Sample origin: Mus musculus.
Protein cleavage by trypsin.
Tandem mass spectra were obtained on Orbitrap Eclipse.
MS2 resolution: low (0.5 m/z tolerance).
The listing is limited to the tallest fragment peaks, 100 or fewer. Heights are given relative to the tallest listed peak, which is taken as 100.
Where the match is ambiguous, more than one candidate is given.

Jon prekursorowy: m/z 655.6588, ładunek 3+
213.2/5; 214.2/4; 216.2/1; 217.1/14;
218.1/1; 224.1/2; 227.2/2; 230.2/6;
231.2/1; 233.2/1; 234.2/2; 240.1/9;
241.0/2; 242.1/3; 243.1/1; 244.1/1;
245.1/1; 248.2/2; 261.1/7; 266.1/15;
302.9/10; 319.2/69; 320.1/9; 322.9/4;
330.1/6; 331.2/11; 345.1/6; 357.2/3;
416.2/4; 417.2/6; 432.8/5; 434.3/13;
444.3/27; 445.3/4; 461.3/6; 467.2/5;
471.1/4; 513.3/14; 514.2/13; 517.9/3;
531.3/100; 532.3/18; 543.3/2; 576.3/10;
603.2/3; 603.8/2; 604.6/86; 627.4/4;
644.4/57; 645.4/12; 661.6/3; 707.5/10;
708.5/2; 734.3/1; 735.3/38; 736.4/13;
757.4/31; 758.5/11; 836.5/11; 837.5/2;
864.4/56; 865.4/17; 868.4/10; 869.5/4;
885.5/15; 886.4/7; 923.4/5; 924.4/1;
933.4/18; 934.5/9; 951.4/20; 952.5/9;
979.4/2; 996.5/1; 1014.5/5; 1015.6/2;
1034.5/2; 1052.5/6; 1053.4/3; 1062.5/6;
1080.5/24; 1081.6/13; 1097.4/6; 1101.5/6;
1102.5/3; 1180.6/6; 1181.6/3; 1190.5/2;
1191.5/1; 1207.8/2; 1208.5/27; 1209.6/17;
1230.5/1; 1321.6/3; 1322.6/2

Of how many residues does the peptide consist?
Residues: 15.

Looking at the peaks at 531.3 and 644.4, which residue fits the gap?
The spacing comes out at 113.1. That corresponds to leucine or isoleucine (L/I), residue mass 113.1.

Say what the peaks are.
y3+ +GSR at 319.2 | y4+ +D at 434.3 | y5+ +P at 531.3 | y5++ at 266.1 | y6+ +L at 644.4 | y7+ +I at 757.4 | y8+ +Q at 885.5 | y9+ +E at 1014.5 | y10+ +S at 1101.5 | b1+ +(+229.16)-T at 331.2 | b2+ +L at 444.3 | b3++ +C(+57.02) at 302.9 | b4+ +M at 735.3 | b5+ +E at 864.4 | b6+ +S at 951.4 | b7+ +E at 1080.5 | b8+ +Q at 1208.5 | b8++ at 604.6 | b9+ +I at 1321.6 | b9++ at 661.6 | y4-NH3+ at 417.2 | y5-H2O+ at 513.3 | y6-NH3+ at 627.4 | y8-NH3+ at 868.4 | b6-H2O+ at 933.4 | b7-H2O+ at 1062.5 | b8-H2O+ at 1190.5 | a3+ at 576.3 | a4+ at 707.5 | a5+ at 836.5 | b2+ isotope at 445.3 | y5+ isotope at 532.3 | y6+ isotope at 645.4 | b4+ isotope at 736.4 | y7+ isotope at 758.5 | b5+ isotope at 865.4 | y8-NH3+ isotope at 869.5 | y8+ isotope at 886.4 | b6-H2O+ isotope at 934.5 | b6+ isotope at 952.5 | y9+ isotope at 1015.6 | b7+ isotope at 1081.6 | y10+ isotope at 1102.5 | b8-H2O+ isotope at 1191.5 | b8+ isotope at 1209.6 | b9+ isotope at 1322.6

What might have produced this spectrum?
(+229.16)-TLC(+57.02)MESEQILPDGSR
ID confidence: high, 99%
Alternatives: nothing close

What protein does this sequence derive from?
Sucrase-isomaltase, intestinal (Mgam, A0A571BF69), residues 3224 to 3238 (other genes whose proteins hold it: 1).

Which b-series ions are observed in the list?
b1, b2, b3, b4, b5, b6, b7, b8 and b9.

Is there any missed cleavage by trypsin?
None.